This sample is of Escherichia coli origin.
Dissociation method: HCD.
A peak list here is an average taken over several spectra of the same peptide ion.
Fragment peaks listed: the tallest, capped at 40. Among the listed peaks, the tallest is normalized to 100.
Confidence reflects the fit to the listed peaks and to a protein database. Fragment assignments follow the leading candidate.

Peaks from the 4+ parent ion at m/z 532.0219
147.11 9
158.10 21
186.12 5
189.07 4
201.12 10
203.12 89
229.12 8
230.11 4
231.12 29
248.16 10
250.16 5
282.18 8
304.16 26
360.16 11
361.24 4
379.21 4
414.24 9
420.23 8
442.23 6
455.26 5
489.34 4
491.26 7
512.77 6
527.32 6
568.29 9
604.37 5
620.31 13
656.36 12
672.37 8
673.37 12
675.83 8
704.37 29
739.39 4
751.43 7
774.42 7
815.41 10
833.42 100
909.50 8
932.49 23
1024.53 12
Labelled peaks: 147.11: y1 +K; 248.16: y2 +T; 361.24: y3 +L; 489.34: y4 +K; 604.37: y5 +D; 751.43: y6 +F; 909.50: y8 +GT; 455.26: y8^2; 1024.53: y9 +D; 512.77: y9^2; 620.31: y11^2 +SQ; 568.29: y10-NH3^2; 675.83: y12-NH3^2; 282.18: b2-H2O
Matches:
- LK[+58.0055]DLETQSQDGTFDKLTK	near certain, 99%
Molecular formula: C91H149N23O35
Organism: Escherichia coli
Order taken from the database: L1-Q7, S8-Q9, G11-T12